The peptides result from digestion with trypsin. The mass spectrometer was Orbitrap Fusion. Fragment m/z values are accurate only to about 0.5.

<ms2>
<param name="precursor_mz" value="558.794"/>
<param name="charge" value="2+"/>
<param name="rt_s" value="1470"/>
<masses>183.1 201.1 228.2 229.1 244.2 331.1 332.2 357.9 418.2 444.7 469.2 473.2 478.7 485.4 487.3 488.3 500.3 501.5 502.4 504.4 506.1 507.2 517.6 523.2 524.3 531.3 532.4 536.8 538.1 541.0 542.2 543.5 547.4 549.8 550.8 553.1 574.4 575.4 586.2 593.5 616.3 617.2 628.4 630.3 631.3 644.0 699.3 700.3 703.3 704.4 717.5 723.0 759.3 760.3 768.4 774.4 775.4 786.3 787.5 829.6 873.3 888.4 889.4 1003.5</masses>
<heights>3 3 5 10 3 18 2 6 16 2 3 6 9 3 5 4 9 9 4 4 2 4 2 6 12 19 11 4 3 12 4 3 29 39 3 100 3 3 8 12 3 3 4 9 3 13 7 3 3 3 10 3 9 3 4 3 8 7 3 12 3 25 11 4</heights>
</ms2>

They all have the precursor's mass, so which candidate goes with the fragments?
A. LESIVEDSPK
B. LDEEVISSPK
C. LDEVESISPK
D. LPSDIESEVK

B, peptide LDEEVISSPK.

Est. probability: 99%
Assigned peaks:
* 244.2 = y2
* 331.1 = y3
* 418.2 = y4
* 531.3 = y5
* 630.3 = y6
* 759.3 = y7
* 888.4 = y8
* 444.7 = y8 2+
* 1003.5 = y9
* 229.1 = b2
* 487.3 = b4
* 586.2 = b5
* 699.3 = b6
* 786.3 = b7
* 873.3 = b8
* 469.2 = b4-H2O
* 201.1 = a2
* 549.8 = p-H2O 2+
* 631.3 = y6 iso1
* 700.3 = b6 iso1
* 760.3 = y7 iso1
* 787.5 = b7 iso1
* 889.4 = y8 iso1